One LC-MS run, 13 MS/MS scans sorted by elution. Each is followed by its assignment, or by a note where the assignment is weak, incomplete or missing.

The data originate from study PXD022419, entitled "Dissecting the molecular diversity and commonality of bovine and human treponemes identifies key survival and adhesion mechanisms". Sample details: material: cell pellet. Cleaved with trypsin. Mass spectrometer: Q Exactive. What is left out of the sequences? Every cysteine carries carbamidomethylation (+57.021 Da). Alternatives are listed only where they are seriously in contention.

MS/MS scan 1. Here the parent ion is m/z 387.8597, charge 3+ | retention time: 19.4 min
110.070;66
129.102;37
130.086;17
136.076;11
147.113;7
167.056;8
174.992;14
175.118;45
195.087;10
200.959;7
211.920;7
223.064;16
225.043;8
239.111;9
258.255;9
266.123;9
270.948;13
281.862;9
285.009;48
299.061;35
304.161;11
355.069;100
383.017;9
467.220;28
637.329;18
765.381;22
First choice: ASTHQAVYER
How sure: fairly high, 90%
Peak identities: imm. H = 110.07; imm. Y = 136.08; y(1) = 175.12; y(2) = 304.16; y(3) = 467.22; y(5) = 637.33; y(6) = 765.38

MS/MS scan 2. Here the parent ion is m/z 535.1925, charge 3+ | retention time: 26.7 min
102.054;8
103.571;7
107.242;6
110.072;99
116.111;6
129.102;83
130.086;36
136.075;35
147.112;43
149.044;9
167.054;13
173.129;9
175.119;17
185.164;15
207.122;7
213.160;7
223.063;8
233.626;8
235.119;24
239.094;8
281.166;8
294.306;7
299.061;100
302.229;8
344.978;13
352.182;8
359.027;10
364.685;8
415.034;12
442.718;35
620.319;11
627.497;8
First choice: no peptide assigned

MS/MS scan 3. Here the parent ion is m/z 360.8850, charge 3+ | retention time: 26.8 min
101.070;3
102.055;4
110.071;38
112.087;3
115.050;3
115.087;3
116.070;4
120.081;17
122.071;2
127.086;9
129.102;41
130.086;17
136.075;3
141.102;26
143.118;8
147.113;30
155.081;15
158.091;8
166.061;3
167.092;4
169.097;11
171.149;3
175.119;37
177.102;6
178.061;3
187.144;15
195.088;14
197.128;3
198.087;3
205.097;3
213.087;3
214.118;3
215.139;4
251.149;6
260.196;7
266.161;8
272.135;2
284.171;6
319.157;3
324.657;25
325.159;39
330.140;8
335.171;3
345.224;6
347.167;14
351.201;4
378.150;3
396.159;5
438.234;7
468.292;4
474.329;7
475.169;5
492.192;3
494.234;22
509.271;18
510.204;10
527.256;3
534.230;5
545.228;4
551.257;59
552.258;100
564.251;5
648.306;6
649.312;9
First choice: no reliable match

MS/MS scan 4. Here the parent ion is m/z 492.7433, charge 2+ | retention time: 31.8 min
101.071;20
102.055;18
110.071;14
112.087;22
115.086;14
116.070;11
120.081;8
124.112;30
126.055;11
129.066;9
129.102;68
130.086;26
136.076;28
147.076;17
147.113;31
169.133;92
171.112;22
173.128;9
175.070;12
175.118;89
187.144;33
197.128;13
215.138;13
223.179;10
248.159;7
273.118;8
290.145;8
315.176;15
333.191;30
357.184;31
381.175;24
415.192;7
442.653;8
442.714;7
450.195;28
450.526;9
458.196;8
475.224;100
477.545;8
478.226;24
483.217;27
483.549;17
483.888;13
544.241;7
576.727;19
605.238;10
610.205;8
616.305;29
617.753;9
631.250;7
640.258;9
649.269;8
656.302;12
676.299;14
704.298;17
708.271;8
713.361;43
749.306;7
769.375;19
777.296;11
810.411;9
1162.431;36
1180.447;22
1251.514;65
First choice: SSPPPADWK
How sure: fairly high, 85%
Next best: something else (very low, 15%)
Peak identities: y(1)-H2O = 129.10; y(1)-NH3 = 130.09; a(2) = 147.08; y(1) = 147.11; b(2) = 175.07; y(2) = 333.19; y(6)^2 = 357.18; y(5) = 616.31; y(6) = 713.36; y(7) = 810.41

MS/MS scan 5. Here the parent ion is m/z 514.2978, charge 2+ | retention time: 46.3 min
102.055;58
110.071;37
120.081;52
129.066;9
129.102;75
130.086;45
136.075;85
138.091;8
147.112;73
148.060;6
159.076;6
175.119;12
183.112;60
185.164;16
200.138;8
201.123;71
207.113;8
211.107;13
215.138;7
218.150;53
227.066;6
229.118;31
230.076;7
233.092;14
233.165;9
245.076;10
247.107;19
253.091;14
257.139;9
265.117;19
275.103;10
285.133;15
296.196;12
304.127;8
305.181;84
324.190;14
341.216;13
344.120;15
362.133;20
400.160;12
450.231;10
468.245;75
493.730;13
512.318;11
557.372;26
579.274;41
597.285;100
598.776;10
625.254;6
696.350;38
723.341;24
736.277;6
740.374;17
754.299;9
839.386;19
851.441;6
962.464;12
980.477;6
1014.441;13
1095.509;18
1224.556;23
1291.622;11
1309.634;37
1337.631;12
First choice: no reliable match

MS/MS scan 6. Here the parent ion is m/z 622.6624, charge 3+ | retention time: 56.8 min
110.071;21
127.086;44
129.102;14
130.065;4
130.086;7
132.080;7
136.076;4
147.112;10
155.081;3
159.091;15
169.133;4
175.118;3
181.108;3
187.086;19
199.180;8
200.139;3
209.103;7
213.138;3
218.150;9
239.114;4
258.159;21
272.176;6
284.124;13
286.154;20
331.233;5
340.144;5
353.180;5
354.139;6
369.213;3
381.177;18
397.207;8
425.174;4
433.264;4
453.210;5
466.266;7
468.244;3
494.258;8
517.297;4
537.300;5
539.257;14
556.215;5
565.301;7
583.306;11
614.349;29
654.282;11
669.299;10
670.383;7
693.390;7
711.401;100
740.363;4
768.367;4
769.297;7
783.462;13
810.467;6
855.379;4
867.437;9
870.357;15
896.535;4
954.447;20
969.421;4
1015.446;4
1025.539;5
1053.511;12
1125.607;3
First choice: no peptide assigned
Several fragments fit a peptide of similar m/z: VWIMAHTDVVPPGELAK, 3+, precursor 621.67. Ions: y(1) = 147.11; y(2) = 218.15; b(2) = 286.15; y(3) = 331.23; y(5) = 517.30; y(6) = 614.35; y(7) = 711.40; y(8) = 810.47; b(8) = 954.45

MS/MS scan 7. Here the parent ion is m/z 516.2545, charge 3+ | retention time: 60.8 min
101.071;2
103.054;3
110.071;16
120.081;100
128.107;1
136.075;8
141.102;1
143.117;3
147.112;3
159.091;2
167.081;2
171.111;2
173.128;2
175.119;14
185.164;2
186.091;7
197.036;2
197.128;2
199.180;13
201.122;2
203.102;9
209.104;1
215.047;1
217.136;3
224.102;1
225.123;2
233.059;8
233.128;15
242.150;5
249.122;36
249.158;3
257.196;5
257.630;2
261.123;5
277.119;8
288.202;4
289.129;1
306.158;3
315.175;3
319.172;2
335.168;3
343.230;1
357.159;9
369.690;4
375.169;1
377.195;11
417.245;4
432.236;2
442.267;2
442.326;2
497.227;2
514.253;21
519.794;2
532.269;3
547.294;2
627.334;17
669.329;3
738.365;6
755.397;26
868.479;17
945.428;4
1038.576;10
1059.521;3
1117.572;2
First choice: RGYHSEQWNTLR
How sure: very low, 35%
Next best: something else (medium, 65%)
Peak identities: imm. Q = 101.07; imm. H = 110.07; imm. Y = 136.08; imm. W = 159.09; y(1) = 175.12; b(4)^2 = 257.63; y(2) = 288.20; b(3) = 377.20; b(4)-NH3 = 497.23; b(4) = 514.25

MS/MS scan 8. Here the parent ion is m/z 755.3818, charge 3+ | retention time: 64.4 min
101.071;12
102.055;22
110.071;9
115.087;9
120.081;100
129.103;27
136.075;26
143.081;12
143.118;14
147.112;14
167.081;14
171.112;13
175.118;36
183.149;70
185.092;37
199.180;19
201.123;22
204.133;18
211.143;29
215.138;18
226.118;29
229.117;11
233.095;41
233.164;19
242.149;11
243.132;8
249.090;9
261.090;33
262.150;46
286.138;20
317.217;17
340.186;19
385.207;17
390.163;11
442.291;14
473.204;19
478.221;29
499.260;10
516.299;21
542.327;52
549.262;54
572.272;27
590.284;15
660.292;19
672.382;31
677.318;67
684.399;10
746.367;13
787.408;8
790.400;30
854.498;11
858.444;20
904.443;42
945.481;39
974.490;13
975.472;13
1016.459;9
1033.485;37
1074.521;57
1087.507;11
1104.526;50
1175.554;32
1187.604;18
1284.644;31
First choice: EMFITMDEDKGIGLAAPQIGK
How sure: fairly high, 85%
Next best: something else (very low, 15%)
Peak identities: imm. Q = 101.07; a(1) = 102.06; imm. F = 120.08; y(1)-H2O = 129.10; y(1) = 147.11; y(2) = 204.13; a(2) = 233.10; b(2) = 261.09; y(3) = 317.22; y(5) = 542.33; y(7) = 684.40; y(9) = 854.50
Probable co-eluting peptide: LEM[Oxidation]TVVGIDIAAENLQASESR, 3+, precursor 754.71. Ions: y(1) = 175.12; b(2) = 243.13; y(2) = 262.15; y(4) = 478.22; y(5) = 549.26; b(5) = 590.28; y(6) = 677.32; b(7) = 746.37; y(7) = 790.40; y(8) = 904.44; y(9) = 1033.49; y(10) = 1104.53; y(11) = 1175.55

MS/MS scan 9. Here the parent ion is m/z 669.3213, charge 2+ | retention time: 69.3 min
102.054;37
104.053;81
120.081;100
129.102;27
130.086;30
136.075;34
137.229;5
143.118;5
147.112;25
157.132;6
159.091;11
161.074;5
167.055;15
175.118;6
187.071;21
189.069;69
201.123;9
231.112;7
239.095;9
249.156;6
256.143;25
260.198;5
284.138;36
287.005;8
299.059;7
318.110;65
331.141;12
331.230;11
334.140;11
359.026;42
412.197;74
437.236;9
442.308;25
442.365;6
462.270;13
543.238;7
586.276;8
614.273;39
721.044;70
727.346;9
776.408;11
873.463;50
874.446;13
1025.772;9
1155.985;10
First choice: unassigned

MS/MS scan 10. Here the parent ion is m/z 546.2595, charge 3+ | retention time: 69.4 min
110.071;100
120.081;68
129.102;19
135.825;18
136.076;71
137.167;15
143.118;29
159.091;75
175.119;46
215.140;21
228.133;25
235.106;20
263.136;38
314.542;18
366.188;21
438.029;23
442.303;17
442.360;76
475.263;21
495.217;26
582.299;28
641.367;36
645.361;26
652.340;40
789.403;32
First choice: none found

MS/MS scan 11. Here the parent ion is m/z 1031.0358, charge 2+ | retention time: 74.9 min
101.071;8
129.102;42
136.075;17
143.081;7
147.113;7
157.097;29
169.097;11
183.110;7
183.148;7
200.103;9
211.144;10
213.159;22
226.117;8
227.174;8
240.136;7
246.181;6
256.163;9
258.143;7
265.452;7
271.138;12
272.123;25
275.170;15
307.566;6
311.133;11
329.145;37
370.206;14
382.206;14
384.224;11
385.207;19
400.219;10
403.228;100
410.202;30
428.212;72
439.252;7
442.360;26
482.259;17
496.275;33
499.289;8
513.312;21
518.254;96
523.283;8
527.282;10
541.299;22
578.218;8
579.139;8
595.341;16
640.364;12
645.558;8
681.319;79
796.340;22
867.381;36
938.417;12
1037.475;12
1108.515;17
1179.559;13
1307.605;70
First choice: unassigned

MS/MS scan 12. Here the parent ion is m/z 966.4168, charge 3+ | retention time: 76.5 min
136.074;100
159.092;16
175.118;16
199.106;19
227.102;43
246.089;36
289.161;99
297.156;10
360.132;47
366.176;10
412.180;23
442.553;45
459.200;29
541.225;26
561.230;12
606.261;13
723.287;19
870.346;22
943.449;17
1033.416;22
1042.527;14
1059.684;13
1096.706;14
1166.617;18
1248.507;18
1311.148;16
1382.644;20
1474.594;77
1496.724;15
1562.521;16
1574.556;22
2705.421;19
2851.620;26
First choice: unassigned

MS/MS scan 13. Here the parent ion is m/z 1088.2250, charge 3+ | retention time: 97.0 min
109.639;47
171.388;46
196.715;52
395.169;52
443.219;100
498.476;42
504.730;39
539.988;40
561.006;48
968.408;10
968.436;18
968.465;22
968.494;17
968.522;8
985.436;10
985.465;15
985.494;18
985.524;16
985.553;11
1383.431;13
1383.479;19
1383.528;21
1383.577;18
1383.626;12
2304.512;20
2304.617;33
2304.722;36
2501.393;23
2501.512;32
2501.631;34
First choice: no peptide assigned